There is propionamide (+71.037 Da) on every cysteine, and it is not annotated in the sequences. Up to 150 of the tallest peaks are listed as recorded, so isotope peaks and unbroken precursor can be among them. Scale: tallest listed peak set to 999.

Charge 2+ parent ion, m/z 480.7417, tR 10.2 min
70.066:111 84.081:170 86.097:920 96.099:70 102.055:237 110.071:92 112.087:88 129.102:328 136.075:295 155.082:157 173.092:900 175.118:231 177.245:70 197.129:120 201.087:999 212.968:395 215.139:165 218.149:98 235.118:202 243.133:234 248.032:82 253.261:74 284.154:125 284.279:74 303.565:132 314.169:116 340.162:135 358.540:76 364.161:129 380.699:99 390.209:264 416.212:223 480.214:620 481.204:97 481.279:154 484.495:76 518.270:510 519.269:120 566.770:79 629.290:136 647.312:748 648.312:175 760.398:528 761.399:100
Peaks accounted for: 201.087: b2; 86.097: L/I immonium; 173.092: a2; 647.312: y5; 760.398: y6; 518.270: y4; 390.209: y3; 102.055: E immonium; 243.133: EI internal; 175.118: y1; 648.312: y5 isotope; 215.139: EI-CO internal; 629.290: y5-H2O; 519.269: y4 isotope; 314.169: b3; 761.399: y6 isotope; 380.699: y6++; 112.087: R-NH3 immonium
Candidates, best first: {"AEIEQSQR": "98%"}
PTMs: none
Monoisotopic mass: 959.4672 Da
Precursor error: +1.7 ppm
Matched intensity: 61%
Bonds covered: 5 of 7
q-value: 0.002
Source protein: Ras-related protein Rab-28 (RAB28, Q3SWY9)
Organism: Bos taurus
Measured neutral mass: 959.469 Da
Residues the ladder does not order: A1-E2, S6-Q7

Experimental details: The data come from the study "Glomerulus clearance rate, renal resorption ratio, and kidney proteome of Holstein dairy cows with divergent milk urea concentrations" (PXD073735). Biological source: Bos taurus. Experimental condition: strain: German Holstein; material: kidney cortex and medulla; medium: total mixed ration, 15% crude protein. Proteins were digested with trypsin. Instrument of acquisition: Q Exactive HF.